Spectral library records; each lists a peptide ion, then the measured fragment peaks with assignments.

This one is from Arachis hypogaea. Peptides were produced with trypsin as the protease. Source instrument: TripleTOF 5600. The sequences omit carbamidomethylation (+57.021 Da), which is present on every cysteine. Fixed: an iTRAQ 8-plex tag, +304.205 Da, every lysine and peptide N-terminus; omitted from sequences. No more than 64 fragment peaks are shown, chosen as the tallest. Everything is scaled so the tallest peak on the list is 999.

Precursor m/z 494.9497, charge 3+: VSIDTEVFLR
130.065 215
136.076 769
141.101 317
143.104 452
145.104 524
147.111 335
159.090 218
161.109 300
175.120 572 y1
183.113 221
201.125 285
201.185 452
219.190 511
304.225 166
305.203 302
305.213 518 tag ion
305.215 286
315.176 258
316.154 138 internal-SID
328.109 234
346.128 188
376.248 166
376.285 154 a1
403.249 133
404.274 999 b1
418.236 150
418.282 201
418.302 453
419.247 150
420.245 166
434.250 218
435.259 268
435.278 368 y3
451.315 335
461.297 199
473.299 702 b2-H2O
491.308 686 b2
531.285 201 y9-H2O++
532.321 167
532.348 133
534.323 389
534.344 201 y4
535.363 167
546.341 149
547.334 133
603.370 159
631.407 133
644.367 350
646.407 186
663.382 401 y5
675.390 200
677.410 166
692.390 157
719.410 167 b4
719.448 183
764.459 210
765.439 198
791.486 198
809.438 151
861.438 285 y7-H2O
879.427 266
879.464 183 y7
880.462 217
937.477 137
Estimated confidence: secure, 99%

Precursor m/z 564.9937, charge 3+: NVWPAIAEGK
110.074 201
129.104 100
130.066 200
132.083 146
136.076 146
141.096 117
141.104 272
143.102 223
145.101 231
147.109 162
159.093 727 immonium W
161.112 113
163.111 178
169.097 331
187.089 139
201.182 728
203.184 210
205.190 103
213.089 107
219.194 488
221.194 173
255.086 239
259.088 139
259.100 154
305.209 278 tag ion
305.214 147
362.226 107
374.230 138
404.279 177
404.292 162
418.298 106
419.250 604 b1
419.267 355
420.237 209
451.306 379
451.321 533 y1
490.325 258 a2
508.323 318
508.343 317 y2
517.321 109
517.359 140
518.317 999 b2
518.340 288
533.335 106
576.362 101
619.359 148 y3-H2O
637.372 264 y3
647.343 99
660.425 124
665.353 122
672.375 111
676.413 200 a3
693.339 124
704.370 115
704.394 396 b3
704.422 225
708.393 154
708.409 108
708.428 209 y4
801.454 133 b4
821.529 132
872.475 400 b5
906.441 215
925.591 176
Estimated confidence: secure, 99%